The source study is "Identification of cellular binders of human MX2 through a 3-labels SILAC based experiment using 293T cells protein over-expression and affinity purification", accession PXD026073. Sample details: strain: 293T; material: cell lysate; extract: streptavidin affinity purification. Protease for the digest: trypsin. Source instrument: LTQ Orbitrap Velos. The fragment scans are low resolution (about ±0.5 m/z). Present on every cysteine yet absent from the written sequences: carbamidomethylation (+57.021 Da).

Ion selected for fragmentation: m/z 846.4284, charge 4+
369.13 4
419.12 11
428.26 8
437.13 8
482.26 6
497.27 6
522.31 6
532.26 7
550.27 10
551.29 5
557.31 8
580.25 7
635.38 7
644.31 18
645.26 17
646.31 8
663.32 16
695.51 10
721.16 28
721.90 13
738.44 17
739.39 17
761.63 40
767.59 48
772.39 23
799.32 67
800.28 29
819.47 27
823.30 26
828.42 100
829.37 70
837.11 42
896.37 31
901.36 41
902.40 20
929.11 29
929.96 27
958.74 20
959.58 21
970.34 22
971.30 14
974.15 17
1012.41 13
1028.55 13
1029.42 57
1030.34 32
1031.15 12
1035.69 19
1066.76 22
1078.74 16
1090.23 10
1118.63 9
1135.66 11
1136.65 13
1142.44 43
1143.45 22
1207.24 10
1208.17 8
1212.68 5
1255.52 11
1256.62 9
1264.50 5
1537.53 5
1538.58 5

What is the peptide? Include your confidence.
{"AIFTGHSAVVEDVAWHLLHESLFGSVADDQK(+4)": "very strong, 99%"}

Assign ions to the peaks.
y5 (580.25), b19^3+ (695.51), b20^3+ (738.44), b21^3+ (767.59), y8 (823.30), y9 (970.34), y9 iso1 (971.30), b18^2+ (974.15), y18^2+ (1029.42), b29^3+ (1035.69), y19^2+ (1078.74), b22^2+ (1207.24)